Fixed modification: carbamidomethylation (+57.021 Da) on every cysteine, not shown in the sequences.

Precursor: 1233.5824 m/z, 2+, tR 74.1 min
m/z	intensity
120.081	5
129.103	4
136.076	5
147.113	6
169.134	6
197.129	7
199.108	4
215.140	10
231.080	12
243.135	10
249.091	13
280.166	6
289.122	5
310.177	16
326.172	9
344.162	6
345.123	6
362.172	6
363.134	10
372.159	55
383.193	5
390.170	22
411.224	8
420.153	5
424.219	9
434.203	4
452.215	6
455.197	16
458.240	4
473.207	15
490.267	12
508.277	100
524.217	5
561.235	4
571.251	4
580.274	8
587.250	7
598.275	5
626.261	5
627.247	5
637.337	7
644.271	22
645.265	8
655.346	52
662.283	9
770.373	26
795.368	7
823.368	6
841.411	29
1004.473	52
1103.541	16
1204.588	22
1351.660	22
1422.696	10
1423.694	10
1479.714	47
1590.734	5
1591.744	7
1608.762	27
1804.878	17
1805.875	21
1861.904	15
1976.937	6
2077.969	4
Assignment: EIM[+15.9949]TNGPVEGAFTVYADFPTYK (99%)
Elemental formula: C113H164N24O36S
Calculated monoisotopic mass: 2465.1461 Da
Explained intensity: 86%
Bond coverage: 18 of 21
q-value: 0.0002
Marked peaks:
120.081	5	Imm-F
129.103	4	y1-H2O+
136.076	5	Imm-Y
147.113	6	y1+
169.134	6	int(PV-CO)
197.129	7	int(PV)
199.108	4	int(PT)
215.140	10	a2+
231.080	12	int(M[+15.9949]T-H2O)
243.135	10	b2+
249.091	13	int(M[+15.9949]T)
280.166	6	unknown
289.122	5	unknown
310.177	16	y2+
326.172	9	b3-CH4SO+
344.162	6	unknown
345.123	6	int(M[+15.9949]TN-H2O)
362.172	6	a3+
363.134	10	int(M[+15.9949]TN)
372.159	55	b3-H2O+
383.193	5	int(GPVE)
390.170	22	b3+
411.224	8	y3+
420.153	5	int(M[+15.9949]TNG)
424.219	9	unknown
434.203	4	unknown
452.215	6	unknown
455.197	16	unknown
458.240	4	unknown
473.207	15	b4-H2O+
490.267	12	y4-H2O+
508.277	100	y4+
524.217	5	unknown
561.235	4	unknown
571.251	4	unknown
580.274	8	unknown
587.250	7	b5-H2O+
598.275	5	unknown
626.261	5	unknown
627.247	5	unknown
637.337	7	y5-H2O+
644.271	22	b6-H2O+
645.265	8	unknown
655.346	52	y5+
662.283	9	b6+
770.373	26	y6+
795.368	7	unknown
823.368	6	unknown
841.411	29	y7+
1004.473	52	y8+
1103.541	16	y9+
1204.588	22	y10+
1351.660	22	y11+
1422.696	10	y12+
1423.694	10	y12+ 13C
1479.714	47	y13+
1590.734	5	unknown
1591.744	7	y14-NH3+
1608.762	27	y14+
1804.878	17	y16+
1805.875	21	y16+ 13C
1861.904	15	y17+
1976.937	6	unknown
2077.969	4	unknown

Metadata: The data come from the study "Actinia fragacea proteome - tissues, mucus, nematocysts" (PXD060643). The sample comes from Actinia fragacea. The sample: extract: SDT buffer protein extract, trypsin digest. Digested with trypsin. Peptides were fragmented with HCD and the spectra were recorded on Q Exactive HF.